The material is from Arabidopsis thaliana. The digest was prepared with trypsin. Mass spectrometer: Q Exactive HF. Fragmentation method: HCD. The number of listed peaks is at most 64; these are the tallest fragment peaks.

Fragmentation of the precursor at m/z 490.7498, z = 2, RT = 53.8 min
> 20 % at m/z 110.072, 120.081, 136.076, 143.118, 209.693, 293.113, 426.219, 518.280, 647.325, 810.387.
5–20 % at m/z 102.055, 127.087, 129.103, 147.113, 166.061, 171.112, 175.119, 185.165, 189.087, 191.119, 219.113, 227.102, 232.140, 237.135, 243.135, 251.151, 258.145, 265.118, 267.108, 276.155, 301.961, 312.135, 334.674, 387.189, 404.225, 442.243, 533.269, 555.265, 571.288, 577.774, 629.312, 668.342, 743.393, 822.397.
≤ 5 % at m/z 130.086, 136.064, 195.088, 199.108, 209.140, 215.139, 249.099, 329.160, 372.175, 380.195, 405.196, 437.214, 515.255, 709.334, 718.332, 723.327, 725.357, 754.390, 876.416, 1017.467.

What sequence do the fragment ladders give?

The neutral mass is 979.485 Da for the 2+ precursor at m/z 490.7498.

For the y series, read from the C-terminus and start from water plus a proton (19.018):
y1 147.113: +128.095 = K
y2 276.155: +129.042 = E
y3 405.196: +129.041 = E
y4 518.280: +113.084 = L/I
y5 647.325: +129.045 = E
y6 810.387: +163.062 = Y
Last y -> MH+ (whole peptide): 170.11 = tentatively A + V, or G + L/I, order unknown

What the steps support is {170.11}YELEEK; they leave the rest open. Mass does not tell L from I, so L stands for either.

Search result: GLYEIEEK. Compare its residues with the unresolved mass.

The gap of 170.11 is GL, calculated 170.106.
Total: 979.486 Da calculated, 979.485 Da from the precursor.

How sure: confident
Fragment assignments: 102.055: immonium E; 129.103: y1-H2O; 130.086: y1-NH3; 136.076: immonium Y; 143.118: a2; 147.113: y1; 171.112: b2; 215.139: int EI-CO; 243.135: int EI; 258.145: y2-H2O; 265.118: int YE-CO; 276.155: y2; 293.113: int YE; 372.175: int EIE; 387.189: y3-H2O; 405.196: y3; 518.280: y4; 629.312: y5-H2O; 647.325: y5; 810.387: y6